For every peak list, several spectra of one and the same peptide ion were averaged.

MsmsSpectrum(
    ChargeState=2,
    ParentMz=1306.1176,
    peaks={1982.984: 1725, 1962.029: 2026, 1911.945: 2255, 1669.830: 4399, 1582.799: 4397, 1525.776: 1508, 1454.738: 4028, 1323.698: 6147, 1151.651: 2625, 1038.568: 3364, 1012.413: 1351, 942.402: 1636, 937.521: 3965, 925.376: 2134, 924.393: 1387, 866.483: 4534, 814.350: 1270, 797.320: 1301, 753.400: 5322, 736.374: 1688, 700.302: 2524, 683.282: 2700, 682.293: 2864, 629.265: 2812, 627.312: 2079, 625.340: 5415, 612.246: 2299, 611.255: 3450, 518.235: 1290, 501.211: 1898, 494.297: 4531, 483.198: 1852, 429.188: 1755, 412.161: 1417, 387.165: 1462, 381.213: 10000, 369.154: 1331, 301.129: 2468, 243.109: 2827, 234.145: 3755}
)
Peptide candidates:
- EAWNQANQSGAMGDLTALQMIFSK (prob. 0.99)
Modified residues: none | Monoisotopic mass: 2610.2207 Da | Intensity explained: 94% | Cleavages seen: 19 of 23 | Protein's organism: Escherichia coli
Peak identities:
234.145: y2
381.213: y3
494.297: y4
625.340: y5
753.400: y6
866.483: y7
937.521: y8
1038.568: y9
1151.651: y10
1323.698: y12
1454.738: y13
1525.776: y14
1582.799: y15
1669.830: y16
1911.945: y18
1982.984: y19
387.165: b3
501.211: b4
629.265: b5
700.302: b6
814.350: b7
942.402: b8
736.374: y6-NH3
369.154: b3-H2O
483.198: b4-H2O
611.255: b5-H2O
612.246: b5-NH3
682.293: b6-H2O
683.282: b6-NH3
797.320: b7-NH3
924.393: b8-H2O
925.376: b8-NH3
1012.413: b9-NH3
243.109: NQ internal
301.129: WN internal
429.188: WNQ internal

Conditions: The sample was sourced from Escherichia coli. For these spectra the fragmentation method was HCD.